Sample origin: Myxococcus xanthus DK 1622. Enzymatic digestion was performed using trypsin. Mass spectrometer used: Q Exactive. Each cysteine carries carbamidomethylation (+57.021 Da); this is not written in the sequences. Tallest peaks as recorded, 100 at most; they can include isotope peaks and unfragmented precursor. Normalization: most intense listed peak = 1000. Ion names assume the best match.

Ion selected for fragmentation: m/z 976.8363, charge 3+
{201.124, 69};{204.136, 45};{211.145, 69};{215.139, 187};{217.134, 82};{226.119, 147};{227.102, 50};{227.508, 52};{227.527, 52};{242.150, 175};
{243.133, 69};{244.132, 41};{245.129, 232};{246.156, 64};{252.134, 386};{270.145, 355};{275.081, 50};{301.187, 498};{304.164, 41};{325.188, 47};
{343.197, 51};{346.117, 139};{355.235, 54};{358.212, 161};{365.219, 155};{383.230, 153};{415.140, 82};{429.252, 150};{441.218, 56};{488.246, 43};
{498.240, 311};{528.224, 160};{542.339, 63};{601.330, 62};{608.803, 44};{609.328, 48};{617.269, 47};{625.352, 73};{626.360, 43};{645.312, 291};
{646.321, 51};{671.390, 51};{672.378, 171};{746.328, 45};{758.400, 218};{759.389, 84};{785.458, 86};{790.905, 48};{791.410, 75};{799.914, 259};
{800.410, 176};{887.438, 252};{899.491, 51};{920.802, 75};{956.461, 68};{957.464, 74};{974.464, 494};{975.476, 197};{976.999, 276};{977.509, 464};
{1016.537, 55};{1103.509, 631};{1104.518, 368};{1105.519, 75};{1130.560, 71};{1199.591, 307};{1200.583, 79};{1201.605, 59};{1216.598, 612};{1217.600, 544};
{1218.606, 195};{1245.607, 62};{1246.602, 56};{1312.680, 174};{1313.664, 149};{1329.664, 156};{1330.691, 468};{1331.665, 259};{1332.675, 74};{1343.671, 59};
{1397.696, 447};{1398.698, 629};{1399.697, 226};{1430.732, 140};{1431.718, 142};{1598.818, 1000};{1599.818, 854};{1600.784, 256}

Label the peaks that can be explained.
201.124 int SI
211.145 int IP
215.139 int TL
217.134 int PF-CO
226.119 b2-H2O
227.102 b2-NH3
243.133 int IE
244.132 b2
245.129 int PF
252.134 int PAT-H2O
270.145 int PAT
275.081 int NC
304.164 y2
346.117 int NCA
358.212 int PFI
383.230 int IPAT
429.252 int PFIA
441.218 y3
488.246 b4
498.240 y4
542.339 int PFIAI
601.330 b5
608.803 y10++
625.352 int PATLIE
626.360 int PATLIE 13C
645.312 y5
646.321 y5 13C
672.378 b6
758.400 y6
785.458 b7
790.905 y14-H2O++
791.410 b15-H2O++
799.914 y14++
800.410 y14++ 13C
887.438 y7
899.491 b8
956.461 y8-H2O
957.464 y8-H2O 13C
974.464 y8
975.476 y8 13C
1103.509 y9
1104.518 y9 13C
1105.519 y9 13C2
1130.560 b10
1199.591 b11-H2O
1216.598 y10
1217.600 y10 13C
1218.606 y10 13C2
1312.680 b12-H2O
1313.664 b12-NH3
1329.664 y11
1330.691 b12
1398.698 y25-NH3++
1430.732 y12
1598.818 y14
1599.818 y14 13C

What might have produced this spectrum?
DKPFIAINCASIPATLIESELFGHER
Probability: 0.99

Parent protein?
Sigma-54 dependent DNA-binding reponse regulator Nla6 (nla6, Q1D552), residues 192 to 217.

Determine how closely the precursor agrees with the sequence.
The calculated m/z comes out at 976.8357, for an error of +0.7 ppm.

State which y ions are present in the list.
y2, y3, y4, y5, y6, y7, y8, y9, y10, y11, y12 and y14.